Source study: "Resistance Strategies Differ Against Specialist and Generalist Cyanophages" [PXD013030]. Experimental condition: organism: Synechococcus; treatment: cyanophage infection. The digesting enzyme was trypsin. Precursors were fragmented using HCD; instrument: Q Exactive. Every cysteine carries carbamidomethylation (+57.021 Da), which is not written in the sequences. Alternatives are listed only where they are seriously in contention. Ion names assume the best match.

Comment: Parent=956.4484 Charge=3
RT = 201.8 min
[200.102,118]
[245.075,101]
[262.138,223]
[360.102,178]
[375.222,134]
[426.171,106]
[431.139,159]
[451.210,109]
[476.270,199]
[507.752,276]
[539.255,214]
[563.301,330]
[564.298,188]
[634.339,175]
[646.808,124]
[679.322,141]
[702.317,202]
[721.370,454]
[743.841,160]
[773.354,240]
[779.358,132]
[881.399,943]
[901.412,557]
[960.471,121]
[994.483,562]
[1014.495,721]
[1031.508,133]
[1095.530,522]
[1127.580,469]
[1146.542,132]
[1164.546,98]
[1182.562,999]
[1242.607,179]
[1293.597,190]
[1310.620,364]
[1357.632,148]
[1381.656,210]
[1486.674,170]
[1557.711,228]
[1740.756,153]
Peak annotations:
ion	m/z
y2 +DK	262.138
y3 +L	375.222
y4 +T	476.270
y5 +S	563.301
y6 +A	634.339
y7 +S	721.370
y8 +C	881.399
y9 +L	994.483
y10 +T	1095.530
y11 +S	1182.562
y12 +Q	1310.620
y13 +A	1381.656
y16 +DDE	1740.756
b4	426.171
b5 +I	539.255
b6 +Y	702.317
b7 +A	773.354
b8 +Q	901.412
b8^2	451.210
b9 +L	1014.495
b9^2	507.752
b10 +I	1127.580
b10^2	564.298
b11 +D	1242.607
b12 +D	1357.632
b12^2	679.322
b13 +E	1486.674
b13^2	743.841
b14 +A	1557.711
b14^2	779.358
y11-H2O	1164.546
y12-NH3	1293.597
y12-H2O^2	646.808
internal-AQ	200.102
internal-DE	245.075
internal-DDE	360.102
internal-DDEA	431.139
Plausible peptides: {"SNSHIYAQLIDDEAQSTLCSASTLDK": "99%"}
Mods: only the fixed ones
Elemental formula: C119H191N33O47S
Error: -2.0 ppm
Matched intensity: 96%
Backbone bonds with an ion: 21 of 25
Neutral mass: 2866.323 Da
Order not shown by the fragments: S1-H4, D25-K26